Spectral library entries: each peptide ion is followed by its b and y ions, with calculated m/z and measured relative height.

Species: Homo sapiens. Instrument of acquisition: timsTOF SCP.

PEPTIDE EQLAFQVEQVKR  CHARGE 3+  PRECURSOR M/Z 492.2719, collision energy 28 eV
{258.108, 488} "b2"
{303.214, 769} "y2"
{330.195, 545} "y5²⁺"
{371.193, 666} "b3"
{402.282, 580} "y3"
{443.759, 740} "y7²⁺"
{517.293, 706} "y8²⁺"
{530.341, 551} "y4"
{552.812, 941} "y9²⁺"
{609.354, 488} "y10²⁺"
{650.848, 568} "b11²⁺"
{659.383, 580} "y5"
{758.452, 999} "y6"
{886.510, 316} "y7"
{1033.579, 75} "y8"

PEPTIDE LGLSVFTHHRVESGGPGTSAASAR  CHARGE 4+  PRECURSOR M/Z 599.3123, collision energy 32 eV
{333.188, 419} "y3"
{371.229, 808} "b4"
{404.225, 697} "y4"
{409.212, 999} "y9²⁺"
{475.262, 919} "y5"
{562.294, 691} "y6"
{623.805, 721} "y14²⁺"
{663.342, 179} "y7"
{701.855, 395} "y15²⁺"
{720.363, 641} "y8"
{789.413, 913} "b15²⁺"
{838.914, 401} "y17²⁺"
{866.450, 530} "b17²⁺"
{889.438, 660} "y18²⁺"
{916.974, 611} "b18²⁺"
{962.972, 524} "y19²⁺"

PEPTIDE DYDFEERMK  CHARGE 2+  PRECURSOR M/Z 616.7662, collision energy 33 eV
{278.153, 677} "y2"
{279.098, 354} "b2"
{394.124, 999} "b3"
{434.254, 951} "y3"
{541.193, 639} "b4"
{563.297, 843} "y4"
{670.235, 569} "b5"
{692.340, 859} "y5"
{839.408, 553} "y6"
{954.435, 537} "y7"
{955.379, 370} "b7"

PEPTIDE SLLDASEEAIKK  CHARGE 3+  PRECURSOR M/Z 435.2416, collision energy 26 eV
{275.208, 440} "y2"
{388.292, 457} "y3"
{402.727, 795} "y7²⁺"
{429.234, 655} "b4"
{438.245, 618} "y8²⁺"
{459.329, 999} "y4"
{495.759, 521} "y9²⁺"
{500.271, 639} "b5"
{552.301, 897} "y10²⁺"
{587.304, 521} "b6"
{588.372, 580} "y5"
{717.414, 569} "y6"
{804.446, 473} "y7"
{875.483, 575} "y8"
{990.510, 381} "y9"

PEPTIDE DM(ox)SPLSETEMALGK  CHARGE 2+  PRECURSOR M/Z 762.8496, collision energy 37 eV
{263.070, 999} "b2"
{317.218, 578} "y3"
{350.102, 882} "b3"
{388.255, 360} "y4"
{447.154, 413} "b4"
{519.296, 278} "y5"
{560.238, 465} "b5"
{648.339, 308} "y6"
{749.386, 204} "y7"
{776.313, 87} "b7"
{877.361, 400} "b8"
{878.429, 456} "y8"
{965.461, 352} "y9"
{1006.403, 156} "b9"
{1078.545, 387} "y10"
{1137.444, 265} "b10"
{1175.598, 213} "y11"
{1208.481, 109} "b11"
{1262.630, 447} "y12"

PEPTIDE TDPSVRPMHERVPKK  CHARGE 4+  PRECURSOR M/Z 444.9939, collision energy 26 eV
{217.082, 781} "b2"
{372.261, 282} "y3"
{447.269, 999} "y7²⁺"
{471.329, 556} "y4"
{500.235, 717} "b5"
{561.316, 781} "y9²⁺"
{575.769, 596} "b10²⁺"
{627.430, 814} "y5"
{639.367, 524} "y10²⁺"
{688.901, 830} "y11²⁺"
{732.417, 902} "y12²⁺"
{753.389, 612} "b7"
{756.473, 475} "y6"
{780.943, 951} "y13²⁺"
{893.532, 491} "y7"

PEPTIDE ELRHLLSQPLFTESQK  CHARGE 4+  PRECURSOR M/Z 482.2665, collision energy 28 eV
{275.171, 746} "y2"
{362.203, 746} "y3"
{370.185, 462} "y6²⁺"
{381.735, 641} "b6²⁺"
{399.235, 765} "b3"
{425.251, 974} "b7²⁺"
{475.253, 777} "y8²⁺"
{489.280, 765} "b8²⁺"
{491.246, 734} "y4"
{536.294, 826} "b4"
{537.806, 962} "b9²⁺"
{592.294, 999} "y5"
{594.348, 740} "b10²⁺"
{649.378, 530} "b5"
{739.362, 382} "y6"
{762.462, 240} "b6"
{849.494, 629} "b7"
{977.553, 542} "b8"

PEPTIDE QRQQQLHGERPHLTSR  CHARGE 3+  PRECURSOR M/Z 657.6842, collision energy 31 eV
{433.751, 579} "y7²⁺"
{476.283, 554} "y4"
{526.783, 465} "y9²⁺"
{613.342, 420} "y5"
{631.329, 999} "b10²⁺"
{651.855, 369} "y11²⁺"
{669.343, 528} "b5"
{710.394, 407} "y6"
{782.427, 516} "b6"
{898.967, 57} "b15²⁺"
{1105.550, 299} "b9"

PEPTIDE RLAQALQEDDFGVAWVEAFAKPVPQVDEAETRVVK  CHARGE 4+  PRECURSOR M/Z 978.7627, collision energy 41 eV
{401.743, 814} "y7²⁺"
{455.759, 696} "b8²⁺"
{466.264, 888} "y8²⁺"
{672.831, 614} "b12²⁺"
{685.867, 880} "y12²⁺"
{757.884, 910} "b14²⁺"
{781.468, 407} "b7"
{783.928, 155} "y14²⁺"
{802.478, 488} "y7"
{847.975, 925} "y15²⁺"
{883.494, 770} "y16²⁺"
{910.510, 533} "b8"
{957.028, 777} "y17²⁺"
{1025.537, 525} "b9"
{1046.548, 340} "y9"
{1057.068, 614} "y19²⁺"
{1106.602, 999} "y20²⁺"
{1140.564, 266} "b10"
{1199.642, 770} "y21²⁺"
{1222.124, 67} "b22²⁺"
{1344.654, 163} "b12"
{1501.767, 67} "y27²⁺"
{1514.760, 414} "b14"